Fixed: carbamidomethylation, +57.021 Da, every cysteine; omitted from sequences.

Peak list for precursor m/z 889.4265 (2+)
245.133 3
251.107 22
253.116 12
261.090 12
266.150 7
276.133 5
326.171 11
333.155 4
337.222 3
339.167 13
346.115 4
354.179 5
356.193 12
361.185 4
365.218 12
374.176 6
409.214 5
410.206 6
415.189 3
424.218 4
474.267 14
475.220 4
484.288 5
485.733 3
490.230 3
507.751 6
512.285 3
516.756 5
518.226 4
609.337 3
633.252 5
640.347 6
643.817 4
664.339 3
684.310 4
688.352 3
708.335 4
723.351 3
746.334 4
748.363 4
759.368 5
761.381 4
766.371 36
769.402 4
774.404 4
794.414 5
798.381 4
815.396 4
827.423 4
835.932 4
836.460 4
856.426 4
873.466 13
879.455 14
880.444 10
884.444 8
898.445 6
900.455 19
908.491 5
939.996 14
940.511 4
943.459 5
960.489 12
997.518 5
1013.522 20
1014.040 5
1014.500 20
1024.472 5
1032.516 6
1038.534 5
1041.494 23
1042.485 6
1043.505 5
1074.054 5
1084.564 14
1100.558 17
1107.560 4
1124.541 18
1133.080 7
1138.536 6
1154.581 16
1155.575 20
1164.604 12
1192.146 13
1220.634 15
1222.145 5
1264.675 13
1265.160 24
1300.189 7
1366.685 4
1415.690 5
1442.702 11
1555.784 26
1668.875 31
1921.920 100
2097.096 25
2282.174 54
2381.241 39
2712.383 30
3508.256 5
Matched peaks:
mz,ion
1041.494,b9
251.107,y2
1155.575,b10 isotope
1154.581,b10
1024.472,b9-NH3
475.220,y4-H2O
856.426,b7
485.733,b8 2+
415.189,b3
Rank 1: (carb)-KNENDIVNAIMELTM
Certainty: very low
Other contenders: K(carb)NENDIVNAIMELTM - very low
The peaks do not settle the modification site.

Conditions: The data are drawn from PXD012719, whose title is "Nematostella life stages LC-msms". The biological material was derived from Nematostella vectensis. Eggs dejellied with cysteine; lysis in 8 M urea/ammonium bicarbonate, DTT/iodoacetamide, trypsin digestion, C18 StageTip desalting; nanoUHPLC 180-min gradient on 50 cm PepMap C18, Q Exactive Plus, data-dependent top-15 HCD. Proteolysis was carried out with trypsin. Fragment m/z values are singly charged equivalents where a charge could be assigned, and as recorded otherwise.